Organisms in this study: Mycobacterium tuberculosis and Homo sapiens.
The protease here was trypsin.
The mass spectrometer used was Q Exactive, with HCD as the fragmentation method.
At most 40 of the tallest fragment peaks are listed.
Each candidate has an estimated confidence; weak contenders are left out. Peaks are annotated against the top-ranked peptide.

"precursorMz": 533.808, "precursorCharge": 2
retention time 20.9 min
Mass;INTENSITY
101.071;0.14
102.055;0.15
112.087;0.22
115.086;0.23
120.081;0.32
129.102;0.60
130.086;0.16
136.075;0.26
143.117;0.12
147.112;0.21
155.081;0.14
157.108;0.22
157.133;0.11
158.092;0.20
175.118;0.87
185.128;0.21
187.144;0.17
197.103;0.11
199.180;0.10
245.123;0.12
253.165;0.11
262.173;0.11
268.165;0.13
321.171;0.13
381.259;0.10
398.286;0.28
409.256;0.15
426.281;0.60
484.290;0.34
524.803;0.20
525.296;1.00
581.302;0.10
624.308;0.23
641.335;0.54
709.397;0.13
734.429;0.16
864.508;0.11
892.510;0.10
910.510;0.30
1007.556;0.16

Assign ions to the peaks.
175.118 -> y1 | 641.335 -> y6 | 321.171 -> y6++ | 910.510 -> y9 | 426.281 -> b4 | 262.173 -> b5++ | 734.429 -> b7 | 157.108 -> y1-H2O | 158.092 -> y1-NH3 | 245.123 -> y2-NH3 | 624.308 -> y6-NH3 | 197.103 -> b2-NH3 | 409.256 -> b4-NH3 | 253.165 -> b5-H2O++ | 398.286 -> a4 | 524.803 -> precursor-H2O++ | 525.296 -> precursor-NH3++ | 112.087 -> immonium R-NH3

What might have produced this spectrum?
RGLVPPNASR
How sure: 99%

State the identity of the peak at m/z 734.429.
The identity of the m/z 734.429 peak is b7: the first 7 residues (RGLVPPN), charge 1+.